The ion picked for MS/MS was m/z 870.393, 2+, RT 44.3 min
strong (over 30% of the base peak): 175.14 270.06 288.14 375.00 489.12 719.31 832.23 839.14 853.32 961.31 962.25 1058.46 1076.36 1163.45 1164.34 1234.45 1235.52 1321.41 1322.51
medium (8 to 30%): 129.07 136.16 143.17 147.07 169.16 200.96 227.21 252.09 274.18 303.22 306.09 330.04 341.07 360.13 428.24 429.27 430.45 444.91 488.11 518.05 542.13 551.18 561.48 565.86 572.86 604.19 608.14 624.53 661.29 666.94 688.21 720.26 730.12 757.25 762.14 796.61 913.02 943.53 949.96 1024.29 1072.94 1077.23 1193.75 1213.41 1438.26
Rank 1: LSSMSASDELDDSQVR
Assignment confidence: very strong
Modified residues: none
Calculated monoisotopic mass: 1738.7680 Da
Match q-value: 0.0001
Order not shown by the fragments: L1-S2, S13-Q14
Assigned peaks: [(175.14, "y1"), (200.96, "b2"), (270.06, "b3-H2O"), (274.18, "y2"), (288.14, "b3"), (488.11, "b5-H2O"), (489.12, "y4"), (604.19, "y5"), (661.29, "y12^2"), (719.31, "y6"), (832.23, "y7"), (961.31, "y8"), (1076.36, "y9"), (1077.23, "y9 iso1"), (1163.45, "y10"), (1164.34, "y10 iso1"), (1234.45, "y11"), (1235.52, "y11 iso1"), (1321.41, "y12"), (1322.51, "y12 iso1")]

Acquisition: Organism(s): Xenopus laevis. Experimental condition: material: egg extract; extract: biotinylated H3.3 N-terminal tail peptide pull-down, streptavidin beads. Enzyme: trypsin. Instrument: Orbitrap Fusion, HCD. Fragments were measured at unit resolution, so match them within 0.5 m/z.